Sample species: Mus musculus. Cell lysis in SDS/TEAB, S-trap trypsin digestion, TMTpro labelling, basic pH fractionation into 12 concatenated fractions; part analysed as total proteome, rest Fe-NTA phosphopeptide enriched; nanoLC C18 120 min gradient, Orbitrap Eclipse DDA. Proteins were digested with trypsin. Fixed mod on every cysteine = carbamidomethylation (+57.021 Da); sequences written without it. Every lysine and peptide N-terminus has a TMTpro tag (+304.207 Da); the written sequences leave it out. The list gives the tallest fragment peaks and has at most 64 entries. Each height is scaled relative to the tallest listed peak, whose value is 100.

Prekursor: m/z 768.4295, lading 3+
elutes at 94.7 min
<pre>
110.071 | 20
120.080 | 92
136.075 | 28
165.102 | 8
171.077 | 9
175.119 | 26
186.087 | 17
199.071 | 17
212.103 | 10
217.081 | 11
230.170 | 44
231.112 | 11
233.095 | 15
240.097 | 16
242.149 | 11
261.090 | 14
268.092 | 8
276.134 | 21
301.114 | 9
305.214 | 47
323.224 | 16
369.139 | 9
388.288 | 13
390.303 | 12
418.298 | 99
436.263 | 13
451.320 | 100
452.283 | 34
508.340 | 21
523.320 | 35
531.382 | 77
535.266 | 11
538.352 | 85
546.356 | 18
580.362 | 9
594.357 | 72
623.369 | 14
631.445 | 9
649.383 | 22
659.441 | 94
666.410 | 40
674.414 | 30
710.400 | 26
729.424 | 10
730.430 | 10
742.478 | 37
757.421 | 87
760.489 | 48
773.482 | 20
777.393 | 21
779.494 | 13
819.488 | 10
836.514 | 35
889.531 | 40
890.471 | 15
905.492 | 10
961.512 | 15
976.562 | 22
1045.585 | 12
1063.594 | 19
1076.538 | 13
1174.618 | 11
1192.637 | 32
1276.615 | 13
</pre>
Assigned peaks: 451.320: y1 +K; 538.352: y2 +S; 666.410: y3 +Q; 779.494: y4 +L; 836.514: y5 +G; 418.298: b1 +L; 531.382: b2 +L; 659.441: b3 +Q; 760.489: b4 +T; 889.531: b5 +E; 976.562: b6 +S; 1063.594: b7 +S; 1192.637: b8 +E; 649.383: y3-NH3; 819.488: y5-NH3; 742.478: b4-H2O; 1045.585: b7-H2O; 1174.618: b8-H2O; 390.303: a1; 631.445: a3; 186.087: internal-QG; 199.071: internal-ES-H2O; 217.081: internal-ES; 242.149: internal-LQ; 276.134: internal-FQ; 120.080: immonium F; 305.214: cleaved tag
Assignment: LLQTESSEFQGLQSK
P(correct): 0.99
Close rivals: none close
Modifications: only the fixed ones
Molecular formula: C89[13C]14H169N21[15N]4O33
Mass error: +0.0 ppm
Intensity explained: 58%
Bonds covered: 13 of 14
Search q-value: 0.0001
From protein: Inhibitor of nuclear factor kappa-B kinase-interacting protein (Ikbip, Q9DBZ1)
Position in protein: 75-89
Protein's organism: Mus musculus
Order not fixed by the main ion series: F9-Q10